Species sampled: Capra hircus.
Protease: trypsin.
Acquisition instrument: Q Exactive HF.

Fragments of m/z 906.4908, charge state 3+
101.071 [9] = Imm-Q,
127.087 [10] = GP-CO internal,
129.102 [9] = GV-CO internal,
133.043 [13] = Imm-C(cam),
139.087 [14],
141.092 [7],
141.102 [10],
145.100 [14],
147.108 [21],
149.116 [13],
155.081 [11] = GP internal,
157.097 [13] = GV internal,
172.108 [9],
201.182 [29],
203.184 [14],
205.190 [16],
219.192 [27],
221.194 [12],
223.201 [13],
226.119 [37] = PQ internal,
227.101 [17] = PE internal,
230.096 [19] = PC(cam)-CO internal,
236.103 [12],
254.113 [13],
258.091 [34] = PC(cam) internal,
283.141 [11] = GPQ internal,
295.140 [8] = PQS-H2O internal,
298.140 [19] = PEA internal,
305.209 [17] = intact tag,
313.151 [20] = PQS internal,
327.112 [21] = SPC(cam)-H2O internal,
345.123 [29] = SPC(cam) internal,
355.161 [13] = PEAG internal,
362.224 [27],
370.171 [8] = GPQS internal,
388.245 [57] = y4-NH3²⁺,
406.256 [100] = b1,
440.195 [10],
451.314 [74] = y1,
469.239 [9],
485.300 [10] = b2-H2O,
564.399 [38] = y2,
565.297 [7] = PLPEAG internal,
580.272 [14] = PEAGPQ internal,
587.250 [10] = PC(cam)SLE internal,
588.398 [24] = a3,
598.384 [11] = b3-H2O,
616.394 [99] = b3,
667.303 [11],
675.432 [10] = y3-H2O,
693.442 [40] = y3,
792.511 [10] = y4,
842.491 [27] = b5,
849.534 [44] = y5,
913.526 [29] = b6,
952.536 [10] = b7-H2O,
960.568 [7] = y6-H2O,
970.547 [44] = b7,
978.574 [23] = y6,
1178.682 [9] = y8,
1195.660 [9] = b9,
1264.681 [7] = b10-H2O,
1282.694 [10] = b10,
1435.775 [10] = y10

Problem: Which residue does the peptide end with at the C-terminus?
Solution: K, that is, lysine.

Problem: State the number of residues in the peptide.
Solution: 20 residues in total.

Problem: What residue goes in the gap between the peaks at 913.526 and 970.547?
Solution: Peak-to-peak difference 57.021; matches glycine (G), residue mass 57.021.

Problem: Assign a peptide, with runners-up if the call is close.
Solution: (itraq8)-TPLPEAGPQSPC(cam)SLEGVEIK(itraq8)
Conf.: very high, 99%

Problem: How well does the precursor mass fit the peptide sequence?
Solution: By calculation the m/z is 906.4928, which means an error of -2.3 ppm.